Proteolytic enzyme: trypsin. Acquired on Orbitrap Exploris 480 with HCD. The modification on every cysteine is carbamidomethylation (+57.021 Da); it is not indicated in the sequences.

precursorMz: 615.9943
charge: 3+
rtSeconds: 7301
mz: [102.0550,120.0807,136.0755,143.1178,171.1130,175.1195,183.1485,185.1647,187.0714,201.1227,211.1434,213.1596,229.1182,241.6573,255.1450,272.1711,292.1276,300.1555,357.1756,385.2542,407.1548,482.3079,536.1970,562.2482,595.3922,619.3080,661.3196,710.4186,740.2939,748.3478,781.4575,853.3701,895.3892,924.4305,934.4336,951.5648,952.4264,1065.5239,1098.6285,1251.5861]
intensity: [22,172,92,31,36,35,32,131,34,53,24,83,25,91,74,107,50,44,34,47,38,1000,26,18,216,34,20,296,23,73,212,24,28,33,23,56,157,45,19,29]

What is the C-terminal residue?
Arginine [R].

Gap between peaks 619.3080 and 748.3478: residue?
The match is glutamate (E): gap 129.0398, residue mass 129.0426.

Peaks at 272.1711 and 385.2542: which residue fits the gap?
The spacing comes out at 113.0831. That corresponds to leucine or isoleucine (L/I), residue mass 113.0841.

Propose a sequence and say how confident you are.
LVYQDEFGLADLPLPR
Certainty: 99%
Other possibilities: none in contention

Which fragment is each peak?
102.0550: immonium E
120.0807: immonium F
136.0755: immonium Y
143.1178: internal GL-CO
171.1130: internal GL
175.1195: y1
183.1485: internal LP-CO
185.1647: a2
187.0714: internal AD
201.1227: internal DL-CO
211.1434: internal LP
213.1596: b2
229.1182: internal DL
241.6573: y4²⁺
255.1450: y2-NH3
272.1711: y2
292.1276: internal YQ
300.1555: internal LAD
357.1756: internal GLAD
385.2542: y3
407.1548: internal YQD
482.3079: y4
536.1970: internal YQDE
595.3922: y5
619.3080: b5
710.4186: y6
748.3478: b6
781.4575: y7
934.4336: b8-H2O
951.5648: y9
1065.5239: b9
1098.6285: y10
1251.5861: b11

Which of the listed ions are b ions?
b2, b5, b6, b9 and b11.

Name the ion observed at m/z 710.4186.
That's y6 at m/z 710.4186, in other words the last 6 residues (DLPLPR), charge 1+.

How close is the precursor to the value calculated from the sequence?
We calculate m/z 615.9964, so the error is -3.3 ppm.